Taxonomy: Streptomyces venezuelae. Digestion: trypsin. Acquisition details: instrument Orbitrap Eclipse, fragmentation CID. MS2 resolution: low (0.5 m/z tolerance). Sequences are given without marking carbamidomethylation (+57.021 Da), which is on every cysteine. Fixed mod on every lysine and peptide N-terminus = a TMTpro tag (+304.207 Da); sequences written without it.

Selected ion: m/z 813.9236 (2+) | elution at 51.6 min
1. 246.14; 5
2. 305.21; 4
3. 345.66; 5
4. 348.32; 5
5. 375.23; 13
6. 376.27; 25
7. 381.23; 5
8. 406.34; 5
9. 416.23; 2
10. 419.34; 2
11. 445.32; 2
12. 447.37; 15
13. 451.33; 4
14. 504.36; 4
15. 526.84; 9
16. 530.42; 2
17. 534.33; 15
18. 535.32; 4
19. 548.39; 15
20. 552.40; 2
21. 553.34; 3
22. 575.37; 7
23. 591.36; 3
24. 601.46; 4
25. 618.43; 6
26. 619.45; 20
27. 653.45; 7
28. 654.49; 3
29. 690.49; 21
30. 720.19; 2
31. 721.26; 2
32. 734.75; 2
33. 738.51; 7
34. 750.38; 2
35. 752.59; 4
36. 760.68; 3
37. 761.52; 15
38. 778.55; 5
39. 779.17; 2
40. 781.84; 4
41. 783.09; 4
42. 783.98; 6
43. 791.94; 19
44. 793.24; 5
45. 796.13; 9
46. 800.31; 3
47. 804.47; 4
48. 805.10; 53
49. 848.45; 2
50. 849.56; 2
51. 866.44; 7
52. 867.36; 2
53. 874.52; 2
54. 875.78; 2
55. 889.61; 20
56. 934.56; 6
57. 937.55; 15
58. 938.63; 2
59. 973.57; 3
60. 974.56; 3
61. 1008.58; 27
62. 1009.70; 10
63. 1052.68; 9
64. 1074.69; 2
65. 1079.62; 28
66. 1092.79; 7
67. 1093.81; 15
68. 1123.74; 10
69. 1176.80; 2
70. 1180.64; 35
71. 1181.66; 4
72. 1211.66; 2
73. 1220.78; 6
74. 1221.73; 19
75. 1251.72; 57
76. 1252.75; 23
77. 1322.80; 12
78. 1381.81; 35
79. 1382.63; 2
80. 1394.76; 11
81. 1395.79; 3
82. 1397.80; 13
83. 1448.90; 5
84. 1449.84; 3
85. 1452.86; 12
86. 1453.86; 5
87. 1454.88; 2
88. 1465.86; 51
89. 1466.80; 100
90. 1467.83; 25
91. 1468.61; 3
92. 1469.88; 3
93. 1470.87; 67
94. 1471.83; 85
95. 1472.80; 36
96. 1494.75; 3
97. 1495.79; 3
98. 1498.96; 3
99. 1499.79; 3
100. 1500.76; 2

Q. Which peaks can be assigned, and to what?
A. y_12+ = 1251.72; precursor-H2O++ = 805.10; y_11+ = 1180.64; b_11+ = 1381.81; y_10+ = 1079.62; y_9+ = 1008.58; b_1+ = 376.27; b_10+ = 1252.75; b_5+ = 690.49; b_7+ = 889.61; b_4+ = 619.45; y_8+ = 937.55; b_6+ = 761.52; b_2+ = 447.37; b_3+ = 548.39; y_3+ = 375.23; b_12+ = 1452.86; b_9+ = 1123.74; y_9+ 13C = 1009.70; b_8+ = 1052.68; y_5+ = 575.37; y_7+ = 866.44; y_6+ = 738.51; a_1+ = 348.32; b_12+ 13C = 1453.86; y_2+ = 246.14; y_4+ = 504.36; y_11+ 13C = 1181.66; b_4-H2O+ = 601.46; a_2+ = 419.34; y_8+ 13C = 938.63; b_11+ 13C = 1382.63; b_3-H2O+ = 530.42; y_7-H2O+ = 848.45; y_7+ 13C = 867.36

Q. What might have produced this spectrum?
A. AATAAAQYAEEAR, probability 99%

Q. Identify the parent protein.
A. GntR family transcriptional regulator (DEJ46_31320, A0A5P2AXU1), residues 89 to 101.

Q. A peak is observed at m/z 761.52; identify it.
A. mz=761.52; ion=b_6+; description=the first 6 residues (AATAAA), charge 1+

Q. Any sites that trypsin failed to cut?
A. None present.